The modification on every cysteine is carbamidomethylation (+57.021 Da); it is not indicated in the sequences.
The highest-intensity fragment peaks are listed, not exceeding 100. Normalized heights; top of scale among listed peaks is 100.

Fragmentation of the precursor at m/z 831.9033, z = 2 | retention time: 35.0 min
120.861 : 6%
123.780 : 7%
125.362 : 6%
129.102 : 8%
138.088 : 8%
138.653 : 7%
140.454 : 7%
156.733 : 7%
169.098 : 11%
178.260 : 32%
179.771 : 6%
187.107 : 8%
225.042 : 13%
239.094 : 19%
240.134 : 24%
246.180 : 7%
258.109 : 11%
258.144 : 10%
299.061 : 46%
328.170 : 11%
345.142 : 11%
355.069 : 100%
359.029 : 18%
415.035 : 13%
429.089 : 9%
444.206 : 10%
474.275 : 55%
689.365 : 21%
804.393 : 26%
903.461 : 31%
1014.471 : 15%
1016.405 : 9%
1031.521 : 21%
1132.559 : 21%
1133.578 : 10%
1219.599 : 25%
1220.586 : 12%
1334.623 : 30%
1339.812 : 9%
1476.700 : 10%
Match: VSAADSTQVDGGTPMVK, 0.99
Elemental formula: C68H115N19O27S
Calculated monoisotopic mass: 1661.7931 Da
Mass error: -0.6 ppm
Bonds covered: 11 of 16
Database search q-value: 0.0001
Source protein: Band 4.1-like protein 1 (Epb41l1, Q9Z2H5)
Organism: Mus musculus
Order taken from the database: V1-S2, G11-T13, P14-M15, V16-K17
Explained peaks:
  129.102 y1-H2O
  169.098 b2-H2O
  187.107 b2
  240.134 b3-H2O
  246.180 y2
  258.109 internal-AAD
  258.144 b3
  328.170 internal-PMV
  345.142 internal-SAAD
  444.206 b5
  474.275 y4
  689.365 y7
  804.393 y8
  903.461 y9
  1031.521 y10
  1132.559 y11
  1219.599 y12
  1334.623 y13
  1476.700 y15

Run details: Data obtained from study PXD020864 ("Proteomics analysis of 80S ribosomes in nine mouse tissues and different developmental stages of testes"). Organism(s): Mus musculus. Conditions of this sample: material: brain; time: adult; extract: 80S ribosome (monosome) proteins. Enzyme used for proteolysis: trypsin. MS instrument: Orbitrap Fusion Lumos | fragmentation: HCD.